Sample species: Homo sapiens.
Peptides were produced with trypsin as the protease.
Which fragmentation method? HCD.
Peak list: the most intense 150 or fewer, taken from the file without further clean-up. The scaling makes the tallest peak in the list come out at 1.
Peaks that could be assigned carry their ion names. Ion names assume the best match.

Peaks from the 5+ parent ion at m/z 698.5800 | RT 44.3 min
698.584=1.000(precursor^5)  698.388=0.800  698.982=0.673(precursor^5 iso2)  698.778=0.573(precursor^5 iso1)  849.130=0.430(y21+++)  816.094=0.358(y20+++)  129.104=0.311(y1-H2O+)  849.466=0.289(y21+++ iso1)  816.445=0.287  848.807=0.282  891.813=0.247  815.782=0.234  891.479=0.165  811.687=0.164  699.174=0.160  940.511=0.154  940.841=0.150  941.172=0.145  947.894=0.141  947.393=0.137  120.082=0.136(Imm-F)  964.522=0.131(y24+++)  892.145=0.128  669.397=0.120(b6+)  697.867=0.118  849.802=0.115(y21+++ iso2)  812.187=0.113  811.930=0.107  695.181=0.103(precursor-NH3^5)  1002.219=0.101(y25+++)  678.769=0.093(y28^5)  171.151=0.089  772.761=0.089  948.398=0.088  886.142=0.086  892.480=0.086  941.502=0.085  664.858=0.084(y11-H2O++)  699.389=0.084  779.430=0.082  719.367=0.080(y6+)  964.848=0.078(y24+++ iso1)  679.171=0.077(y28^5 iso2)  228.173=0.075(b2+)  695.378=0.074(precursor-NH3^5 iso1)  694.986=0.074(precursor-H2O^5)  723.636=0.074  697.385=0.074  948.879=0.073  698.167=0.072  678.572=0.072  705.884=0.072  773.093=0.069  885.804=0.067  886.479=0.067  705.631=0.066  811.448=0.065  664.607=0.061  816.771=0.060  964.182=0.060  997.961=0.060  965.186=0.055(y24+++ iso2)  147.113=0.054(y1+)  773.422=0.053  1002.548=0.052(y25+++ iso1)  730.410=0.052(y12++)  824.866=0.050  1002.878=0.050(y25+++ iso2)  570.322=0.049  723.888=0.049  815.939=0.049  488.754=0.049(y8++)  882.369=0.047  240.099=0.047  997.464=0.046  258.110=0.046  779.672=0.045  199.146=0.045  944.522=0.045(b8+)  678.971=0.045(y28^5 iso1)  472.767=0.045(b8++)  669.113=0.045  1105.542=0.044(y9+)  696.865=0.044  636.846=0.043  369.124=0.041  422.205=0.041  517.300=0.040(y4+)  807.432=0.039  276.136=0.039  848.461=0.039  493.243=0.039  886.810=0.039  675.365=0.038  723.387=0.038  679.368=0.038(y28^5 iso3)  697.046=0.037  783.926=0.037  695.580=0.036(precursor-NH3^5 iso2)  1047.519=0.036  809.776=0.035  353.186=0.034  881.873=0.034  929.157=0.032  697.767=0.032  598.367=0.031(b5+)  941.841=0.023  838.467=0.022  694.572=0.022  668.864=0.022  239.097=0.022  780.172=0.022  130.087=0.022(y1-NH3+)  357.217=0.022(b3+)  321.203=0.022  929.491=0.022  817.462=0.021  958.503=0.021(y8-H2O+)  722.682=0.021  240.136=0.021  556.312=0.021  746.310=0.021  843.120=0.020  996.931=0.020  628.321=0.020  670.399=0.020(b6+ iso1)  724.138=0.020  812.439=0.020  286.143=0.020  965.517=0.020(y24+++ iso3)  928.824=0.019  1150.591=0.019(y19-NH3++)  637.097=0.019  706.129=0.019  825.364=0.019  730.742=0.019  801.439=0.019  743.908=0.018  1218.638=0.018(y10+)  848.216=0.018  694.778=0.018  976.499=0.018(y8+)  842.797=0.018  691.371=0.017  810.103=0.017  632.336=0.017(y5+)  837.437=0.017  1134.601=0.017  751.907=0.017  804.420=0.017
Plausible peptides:
1. VKEQLAFQVEQ(deam)VKRESELKLEEKSDQLEK (prob. 75%)
2. VKEQLAFQVEQVKRESELKLEEKSDQLEK isolated at M+1 (prob. 20%)
Protein: Huntingtin-interacting protein 1-related protein (HIP1R, O75146)
Precursor neutral mass: 3487.864 Da